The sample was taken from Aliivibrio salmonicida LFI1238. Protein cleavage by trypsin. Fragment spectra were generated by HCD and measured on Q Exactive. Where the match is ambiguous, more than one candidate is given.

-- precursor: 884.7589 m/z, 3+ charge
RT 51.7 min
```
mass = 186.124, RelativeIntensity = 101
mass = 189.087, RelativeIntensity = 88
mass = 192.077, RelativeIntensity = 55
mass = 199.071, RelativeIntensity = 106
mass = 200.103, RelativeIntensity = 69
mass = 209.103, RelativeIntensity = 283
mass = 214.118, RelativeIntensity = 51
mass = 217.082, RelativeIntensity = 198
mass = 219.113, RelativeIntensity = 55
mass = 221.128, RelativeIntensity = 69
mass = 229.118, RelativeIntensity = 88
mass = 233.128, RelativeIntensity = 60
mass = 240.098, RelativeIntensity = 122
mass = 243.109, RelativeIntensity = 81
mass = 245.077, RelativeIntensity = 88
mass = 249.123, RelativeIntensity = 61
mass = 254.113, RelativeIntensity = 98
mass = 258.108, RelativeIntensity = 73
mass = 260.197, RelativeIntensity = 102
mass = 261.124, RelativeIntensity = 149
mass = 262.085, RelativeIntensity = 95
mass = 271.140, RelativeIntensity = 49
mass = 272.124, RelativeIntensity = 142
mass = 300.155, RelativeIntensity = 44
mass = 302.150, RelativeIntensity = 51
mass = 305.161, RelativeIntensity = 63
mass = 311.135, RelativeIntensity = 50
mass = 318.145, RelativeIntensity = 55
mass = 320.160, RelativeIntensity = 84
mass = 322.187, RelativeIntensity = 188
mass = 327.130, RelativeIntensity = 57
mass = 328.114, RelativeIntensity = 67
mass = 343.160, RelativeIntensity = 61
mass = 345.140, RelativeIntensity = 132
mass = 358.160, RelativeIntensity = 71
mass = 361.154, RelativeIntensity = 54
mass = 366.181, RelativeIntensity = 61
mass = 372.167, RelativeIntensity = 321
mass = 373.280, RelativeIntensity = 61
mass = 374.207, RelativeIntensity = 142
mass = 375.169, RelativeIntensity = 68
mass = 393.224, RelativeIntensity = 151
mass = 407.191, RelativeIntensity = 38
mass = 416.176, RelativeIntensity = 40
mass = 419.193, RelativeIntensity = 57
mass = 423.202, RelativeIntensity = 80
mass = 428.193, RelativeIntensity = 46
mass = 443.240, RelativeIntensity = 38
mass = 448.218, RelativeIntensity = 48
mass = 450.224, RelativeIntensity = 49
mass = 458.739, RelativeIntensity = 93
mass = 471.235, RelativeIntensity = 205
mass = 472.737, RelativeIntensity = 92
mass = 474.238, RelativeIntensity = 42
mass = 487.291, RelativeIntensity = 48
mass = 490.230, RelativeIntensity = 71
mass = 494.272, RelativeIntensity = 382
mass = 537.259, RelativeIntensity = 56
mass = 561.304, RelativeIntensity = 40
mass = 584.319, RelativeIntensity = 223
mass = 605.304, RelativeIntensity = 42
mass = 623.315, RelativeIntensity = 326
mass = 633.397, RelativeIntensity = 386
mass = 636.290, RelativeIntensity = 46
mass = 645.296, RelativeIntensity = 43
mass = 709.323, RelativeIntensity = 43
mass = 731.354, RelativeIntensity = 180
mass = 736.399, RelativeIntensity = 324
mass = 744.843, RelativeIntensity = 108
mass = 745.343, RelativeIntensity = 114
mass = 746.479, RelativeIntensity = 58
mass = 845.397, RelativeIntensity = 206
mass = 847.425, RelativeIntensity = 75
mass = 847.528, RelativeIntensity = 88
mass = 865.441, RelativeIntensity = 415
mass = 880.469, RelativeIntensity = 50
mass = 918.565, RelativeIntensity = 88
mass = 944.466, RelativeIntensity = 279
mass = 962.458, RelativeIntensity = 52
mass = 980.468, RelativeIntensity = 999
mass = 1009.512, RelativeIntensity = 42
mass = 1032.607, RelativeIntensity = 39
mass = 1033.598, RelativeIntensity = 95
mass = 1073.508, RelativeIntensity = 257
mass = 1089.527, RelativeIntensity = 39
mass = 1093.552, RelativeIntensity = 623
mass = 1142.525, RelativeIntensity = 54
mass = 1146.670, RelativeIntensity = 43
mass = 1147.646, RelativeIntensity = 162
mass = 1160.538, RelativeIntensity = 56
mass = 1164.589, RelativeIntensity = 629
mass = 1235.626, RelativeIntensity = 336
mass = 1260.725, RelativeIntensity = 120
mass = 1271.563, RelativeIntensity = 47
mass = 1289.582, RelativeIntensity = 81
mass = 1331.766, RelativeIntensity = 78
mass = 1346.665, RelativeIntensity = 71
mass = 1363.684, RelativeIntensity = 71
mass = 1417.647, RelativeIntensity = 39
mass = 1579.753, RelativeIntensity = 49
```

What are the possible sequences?
AHYVLM(+15.99)NVESEQAAIDELETAFR, probability 99%

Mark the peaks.
186.124 = internal NV-CO | 189.087 = internal ES-CO | 199.071 = internal ES-H2O | 200.103 = internal QA | 209.103 = b2 | 214.118 = internal NV | 217.082 = internal ES | 219.113 = internal AF | 229.118 = internal VE | 240.098 = internal EQ-H2O | 245.077 = internal DE | 258.108 = internal EQ | 262.085 = internal M(+15.99)N | 271.140 = internal QAA | 300.155 = internal AID | 302.150 = internal TAF-H2O | 305.161 = y2-NH3 | 320.160 = internal TAF | 322.187 = y2 | 327.130 = internal SEQ-H2O | 343.160 = internal NVE | 345.140 = internal SEQ | 358.160 = internal IDE | 361.154 = internal M(+15.99)NV | 366.181 = b6++ | 372.167 = b3 | 375.169 = internal LM(+15.99)N | 393.224 = y3 | 416.176 = internal SEQA | 423.202 = b7++ | 443.240 = a4 | 471.235 = b4 | 472.737 = b8++ | 474.238 = internal VLM(+15.99)N | 494.272 = y4 | 537.259 = b9++ | 584.319 = b5 | 605.304 = y5-H2O | 623.315 = y5 | 636.290 = b11-H2O++ | 645.296 = b11++ | 709.323 = b12++ | 731.354 = b6 | 736.399 = y6 | 744.843 = b13++ | 745.343 = b13++ M+1 | 845.397 = b7 | 847.425 = y7-H2O | 865.441 = y7 | 880.469 = b8-CH4SO | 944.466 = b8 | 962.458 = y8-H2O | 980.468 = y8 | 1009.512 = b9-CH4SO | 1073.508 = b9 | 1093.552 = y9 | 1142.525 = b10-H2O | 1160.538 = b10 | 1164.589 = y10 | 1235.626 = y11 | 1271.563 = b11-H2O | 1289.582 = b11 | 1346.665 = y12-NH3 | 1363.684 = y12 | 1417.647 = b12 | 1579.753 = y14